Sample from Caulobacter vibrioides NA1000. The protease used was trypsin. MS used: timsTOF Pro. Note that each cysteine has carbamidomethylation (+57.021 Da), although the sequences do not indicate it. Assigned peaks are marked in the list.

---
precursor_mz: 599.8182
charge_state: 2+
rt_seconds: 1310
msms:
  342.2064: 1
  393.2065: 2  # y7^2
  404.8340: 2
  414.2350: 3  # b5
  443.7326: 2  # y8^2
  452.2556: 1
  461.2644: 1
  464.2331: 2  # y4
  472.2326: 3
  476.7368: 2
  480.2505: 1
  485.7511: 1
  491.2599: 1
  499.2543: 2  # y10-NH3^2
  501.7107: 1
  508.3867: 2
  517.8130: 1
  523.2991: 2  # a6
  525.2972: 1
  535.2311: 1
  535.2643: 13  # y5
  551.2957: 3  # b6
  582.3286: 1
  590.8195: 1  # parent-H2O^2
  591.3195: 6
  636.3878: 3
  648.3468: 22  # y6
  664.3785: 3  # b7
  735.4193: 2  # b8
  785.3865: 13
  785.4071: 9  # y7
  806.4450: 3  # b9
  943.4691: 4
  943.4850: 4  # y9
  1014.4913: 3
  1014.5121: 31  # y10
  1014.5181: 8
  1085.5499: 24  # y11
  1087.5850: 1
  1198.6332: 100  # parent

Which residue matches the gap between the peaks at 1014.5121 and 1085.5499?
A residue mass of 71.0371, that of alanine (A), matches the observed gap of 71.0378.

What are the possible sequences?
LAAGTHLAAMSR (99%)

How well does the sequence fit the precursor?
Against the calculated m/z of 599.8217, the error is -5.8 ppm.

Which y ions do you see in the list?
y4, y5, y6, y7, y8, y9, y10 and y11.